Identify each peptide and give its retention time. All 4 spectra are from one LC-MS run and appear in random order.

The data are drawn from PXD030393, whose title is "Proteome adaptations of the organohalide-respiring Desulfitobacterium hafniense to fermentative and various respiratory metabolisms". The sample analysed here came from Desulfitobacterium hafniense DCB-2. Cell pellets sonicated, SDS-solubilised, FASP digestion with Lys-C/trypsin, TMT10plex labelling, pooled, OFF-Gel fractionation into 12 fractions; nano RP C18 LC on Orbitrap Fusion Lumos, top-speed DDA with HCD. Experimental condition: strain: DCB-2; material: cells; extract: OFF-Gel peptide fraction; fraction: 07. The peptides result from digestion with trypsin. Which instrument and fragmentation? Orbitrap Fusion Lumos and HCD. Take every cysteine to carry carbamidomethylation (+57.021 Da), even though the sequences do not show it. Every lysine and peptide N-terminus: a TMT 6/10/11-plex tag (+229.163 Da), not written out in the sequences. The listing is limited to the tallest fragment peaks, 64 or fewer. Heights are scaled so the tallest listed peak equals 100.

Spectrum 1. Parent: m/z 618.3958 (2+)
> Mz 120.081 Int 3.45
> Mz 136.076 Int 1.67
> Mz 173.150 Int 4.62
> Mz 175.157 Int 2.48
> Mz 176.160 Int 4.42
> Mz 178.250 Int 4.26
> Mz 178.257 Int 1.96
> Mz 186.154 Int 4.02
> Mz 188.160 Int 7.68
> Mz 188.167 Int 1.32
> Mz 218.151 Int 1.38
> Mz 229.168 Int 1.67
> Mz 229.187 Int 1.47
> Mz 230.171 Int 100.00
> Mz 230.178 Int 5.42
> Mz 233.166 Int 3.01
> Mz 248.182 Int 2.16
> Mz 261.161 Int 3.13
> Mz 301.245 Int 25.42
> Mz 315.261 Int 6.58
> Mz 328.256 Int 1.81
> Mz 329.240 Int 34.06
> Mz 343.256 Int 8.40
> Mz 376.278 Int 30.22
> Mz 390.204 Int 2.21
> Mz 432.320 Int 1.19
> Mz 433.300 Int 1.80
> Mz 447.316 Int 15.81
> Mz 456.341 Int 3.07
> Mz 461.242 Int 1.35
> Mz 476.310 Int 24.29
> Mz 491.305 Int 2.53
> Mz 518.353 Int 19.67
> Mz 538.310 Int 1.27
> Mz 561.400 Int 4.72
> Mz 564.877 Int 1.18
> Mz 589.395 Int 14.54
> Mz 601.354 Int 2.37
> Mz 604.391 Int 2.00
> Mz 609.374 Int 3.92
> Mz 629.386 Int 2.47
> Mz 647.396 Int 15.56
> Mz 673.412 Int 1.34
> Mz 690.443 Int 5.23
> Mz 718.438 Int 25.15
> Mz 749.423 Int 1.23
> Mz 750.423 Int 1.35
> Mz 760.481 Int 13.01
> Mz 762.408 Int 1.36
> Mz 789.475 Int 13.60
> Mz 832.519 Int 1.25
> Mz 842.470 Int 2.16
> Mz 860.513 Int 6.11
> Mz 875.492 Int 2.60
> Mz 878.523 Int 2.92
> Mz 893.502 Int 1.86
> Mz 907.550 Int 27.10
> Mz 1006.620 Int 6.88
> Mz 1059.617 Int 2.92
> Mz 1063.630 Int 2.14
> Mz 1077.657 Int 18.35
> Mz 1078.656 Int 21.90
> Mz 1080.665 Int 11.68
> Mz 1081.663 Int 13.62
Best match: VFLEAAK
Match confidence: firm, 99%
Fragment matches: y(1) = 376.278; y(2) = 447.316; y(3) = 518.353; y(4) = 647.396; y(5) = 760.481; y(6) = 907.550; b(1) = 329.240; b(2) = 476.310; b(3) = 589.395; b(4) = 718.438; b(5) = 789.475; b(6) = 860.513; y(4)-H2O = 629.386; a(1) = 301.245; a(3) = 561.400; a(4) = 690.443; a(6) = 832.519; FL-CO internal = 233.166; FL internal = 261.161; FLE internal = 390.204; FLEA internal = 461.242; imm F = 120.081; whole tag = 230.171
RT (min): 88.5

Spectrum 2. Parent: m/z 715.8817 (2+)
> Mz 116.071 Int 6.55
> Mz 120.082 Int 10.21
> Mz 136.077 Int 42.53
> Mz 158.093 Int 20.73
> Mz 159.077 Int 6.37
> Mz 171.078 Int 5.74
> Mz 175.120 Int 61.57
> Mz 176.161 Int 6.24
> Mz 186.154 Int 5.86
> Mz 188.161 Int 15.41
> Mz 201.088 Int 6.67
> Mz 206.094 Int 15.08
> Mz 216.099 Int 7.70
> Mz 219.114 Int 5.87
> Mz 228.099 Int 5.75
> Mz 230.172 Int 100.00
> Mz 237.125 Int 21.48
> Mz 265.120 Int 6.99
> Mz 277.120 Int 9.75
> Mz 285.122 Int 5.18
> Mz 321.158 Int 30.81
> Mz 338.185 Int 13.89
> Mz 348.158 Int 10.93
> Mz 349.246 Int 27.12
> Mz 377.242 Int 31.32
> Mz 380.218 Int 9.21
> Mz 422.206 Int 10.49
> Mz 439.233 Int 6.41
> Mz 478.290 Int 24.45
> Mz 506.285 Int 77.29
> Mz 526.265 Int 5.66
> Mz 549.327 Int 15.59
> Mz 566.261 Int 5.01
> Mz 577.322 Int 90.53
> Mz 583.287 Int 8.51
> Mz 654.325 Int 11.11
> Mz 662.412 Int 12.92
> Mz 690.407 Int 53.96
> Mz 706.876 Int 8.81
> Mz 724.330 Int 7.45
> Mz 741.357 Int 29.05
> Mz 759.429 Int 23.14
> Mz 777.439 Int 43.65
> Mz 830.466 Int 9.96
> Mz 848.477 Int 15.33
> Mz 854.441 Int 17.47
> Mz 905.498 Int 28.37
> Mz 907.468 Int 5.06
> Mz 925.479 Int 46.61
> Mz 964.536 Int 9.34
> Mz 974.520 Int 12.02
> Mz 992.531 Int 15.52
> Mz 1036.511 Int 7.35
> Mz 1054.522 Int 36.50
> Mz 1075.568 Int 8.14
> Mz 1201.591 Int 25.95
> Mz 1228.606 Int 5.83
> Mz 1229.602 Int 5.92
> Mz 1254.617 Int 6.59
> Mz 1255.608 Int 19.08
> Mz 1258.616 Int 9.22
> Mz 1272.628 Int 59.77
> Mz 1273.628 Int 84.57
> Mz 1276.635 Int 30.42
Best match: FEAISAGSTYR
Match confidence: firm, 99%
Fragment matches: y(1) = 175.120; y(2) = 338.185; y(3) = 439.233; y(4) = 526.265; y(5) = 583.287; y(6) = 654.325; y(7) = 741.357; y(8) = 854.441; y(9) = 925.479; y(10) = 1054.522; b(1) = 377.242; b(2) = 506.285; b(3) = 577.322; b(4) = 690.407; b(5) = 777.439; b(6) = 848.477; b(7) = 905.498; b(8) = 992.531; y(1)-NH3 = 158.093; y(2)-NH3 = 321.158; y(3)-NH3 = 422.206; y(5)-NH3 = 566.261; y(7)-NH3 = 724.330; y(9)-H2O = 907.468; y(10)-H2O = 1036.511; b(5)-H2O = 759.429; b(6)-H2O = 830.466; b(8)-H2O = 974.520; b(9)-H2O = 1075.568; a(1) = 349.246; a(2) = 478.290; a(3) = 549.327; a(4) = 662.412; a(8) = 964.536; prec-H2O^2 = 706.876; SA internal = 159.077; EA internal = 201.088; SAG internal = 216.099; TY-CO internal = 237.125; TY internal = 265.120; imm F = 120.082; imm Y = 136.077; whole tag = 230.172
RT (min): 78.1

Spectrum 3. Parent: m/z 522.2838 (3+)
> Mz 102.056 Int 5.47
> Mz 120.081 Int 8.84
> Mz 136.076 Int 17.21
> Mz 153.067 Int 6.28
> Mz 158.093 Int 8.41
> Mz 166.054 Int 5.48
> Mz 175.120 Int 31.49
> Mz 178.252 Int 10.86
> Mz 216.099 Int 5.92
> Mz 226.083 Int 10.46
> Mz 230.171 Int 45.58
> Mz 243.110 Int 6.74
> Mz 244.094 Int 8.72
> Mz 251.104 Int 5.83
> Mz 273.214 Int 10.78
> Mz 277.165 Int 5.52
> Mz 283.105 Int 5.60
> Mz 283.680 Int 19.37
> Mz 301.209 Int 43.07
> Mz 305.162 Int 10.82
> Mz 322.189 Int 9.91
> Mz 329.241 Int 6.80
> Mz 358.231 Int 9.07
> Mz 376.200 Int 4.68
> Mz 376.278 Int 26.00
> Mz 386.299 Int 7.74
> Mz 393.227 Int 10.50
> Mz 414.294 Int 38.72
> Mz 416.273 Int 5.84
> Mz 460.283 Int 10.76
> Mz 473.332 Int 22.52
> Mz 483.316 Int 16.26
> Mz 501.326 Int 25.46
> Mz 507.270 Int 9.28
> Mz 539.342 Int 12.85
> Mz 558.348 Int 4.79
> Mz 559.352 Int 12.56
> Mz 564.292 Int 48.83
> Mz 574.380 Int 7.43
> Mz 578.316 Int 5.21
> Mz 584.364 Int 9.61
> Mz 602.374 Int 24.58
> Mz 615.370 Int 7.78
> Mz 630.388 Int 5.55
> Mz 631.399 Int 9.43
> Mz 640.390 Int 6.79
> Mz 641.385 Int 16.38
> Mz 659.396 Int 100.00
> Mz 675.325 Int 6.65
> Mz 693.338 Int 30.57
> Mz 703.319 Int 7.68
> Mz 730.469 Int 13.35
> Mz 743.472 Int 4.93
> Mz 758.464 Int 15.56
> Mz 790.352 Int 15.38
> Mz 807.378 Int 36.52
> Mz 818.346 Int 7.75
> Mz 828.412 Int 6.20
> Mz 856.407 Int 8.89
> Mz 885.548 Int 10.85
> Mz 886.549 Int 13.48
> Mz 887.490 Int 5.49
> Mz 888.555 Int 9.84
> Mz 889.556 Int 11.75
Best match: ALSTGVNEGNAFR
Match confidence: firm, 99%
Fragment matches: y(1) = 175.120; y(2) = 322.189; y(3) = 393.227; y(4) = 507.270; y(5) = 564.292; y(6) = 693.338; y(7) = 807.378; b(1) = 301.209; b(2) = 414.294; b(3) = 501.326; b(4) = 602.374; b(5) = 659.396; b(6) = 758.464; y(1)-NH3 = 158.093; y(2)-NH3 = 305.162; y(3)-NH3 = 376.200; y(6)-H2O = 675.325; y(7)-NH3 = 790.352; b(3)-H2O = 483.316; b(4)-H2O = 584.364; b(5)-H2O = 641.385; a(1) = 273.214; a(2) = 386.299; a(3) = 473.332; a(4) = 574.380; a(5) = 631.399; a(6) = 730.469; NE-CO internal = 216.099; NE-H2O internal = 226.083; GNA internal = 243.110; NE internal = 244.094; imm E = 102.056; imm F = 120.081; whole tag = 230.171
RT (min): 72.5

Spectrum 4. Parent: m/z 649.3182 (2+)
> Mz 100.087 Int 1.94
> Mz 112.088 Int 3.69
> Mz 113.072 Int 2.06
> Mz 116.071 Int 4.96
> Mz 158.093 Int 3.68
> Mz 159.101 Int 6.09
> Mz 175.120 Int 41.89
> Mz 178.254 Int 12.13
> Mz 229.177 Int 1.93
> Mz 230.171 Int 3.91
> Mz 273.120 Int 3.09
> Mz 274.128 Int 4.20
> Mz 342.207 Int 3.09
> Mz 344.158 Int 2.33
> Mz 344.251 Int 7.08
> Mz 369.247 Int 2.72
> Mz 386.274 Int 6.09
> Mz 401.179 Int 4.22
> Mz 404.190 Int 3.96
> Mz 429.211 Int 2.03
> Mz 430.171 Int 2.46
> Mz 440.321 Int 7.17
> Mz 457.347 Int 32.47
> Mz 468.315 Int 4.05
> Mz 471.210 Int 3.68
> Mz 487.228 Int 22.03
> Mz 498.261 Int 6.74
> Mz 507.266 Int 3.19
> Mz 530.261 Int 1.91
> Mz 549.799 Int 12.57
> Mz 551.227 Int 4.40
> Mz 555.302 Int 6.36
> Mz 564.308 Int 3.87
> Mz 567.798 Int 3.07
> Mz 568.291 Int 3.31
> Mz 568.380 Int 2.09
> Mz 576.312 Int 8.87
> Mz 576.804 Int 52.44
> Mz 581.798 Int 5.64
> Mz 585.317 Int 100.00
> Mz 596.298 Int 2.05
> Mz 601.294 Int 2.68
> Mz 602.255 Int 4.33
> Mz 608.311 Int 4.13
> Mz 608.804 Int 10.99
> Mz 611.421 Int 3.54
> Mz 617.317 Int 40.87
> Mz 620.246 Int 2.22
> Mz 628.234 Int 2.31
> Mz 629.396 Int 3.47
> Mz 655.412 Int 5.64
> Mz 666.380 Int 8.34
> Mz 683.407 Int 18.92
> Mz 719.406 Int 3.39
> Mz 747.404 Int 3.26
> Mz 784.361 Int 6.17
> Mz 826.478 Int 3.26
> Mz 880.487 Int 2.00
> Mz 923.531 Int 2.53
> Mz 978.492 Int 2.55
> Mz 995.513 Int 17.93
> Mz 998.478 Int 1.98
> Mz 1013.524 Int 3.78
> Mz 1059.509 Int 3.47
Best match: RVM[Oxidation]DM[Oxidation]NDR
Match confidence: firm, 98%
Fragment matches: y(1) = 175.120; y(3) = 404.190; y(4) = 551.227; b(1) = 386.274; b(4) = 747.404; y(1)-NH3 = 158.093; y(2)-NH3 = 273.120; y(4)-CH4SO = 487.228; y(5)-CH4SO = 602.255; b(2)-NH3 = 468.315; b(3)-CH4SO = 568.380; b(4)-CH4SO = 683.407; b(7)-CH4SO = 1059.509; a(2) = 457.347; a(4) = 719.406; prec-CH4SO^2 = 617.317; imm R-NH3 = 112.088; whole tag = 230.171
RT (min): 33.7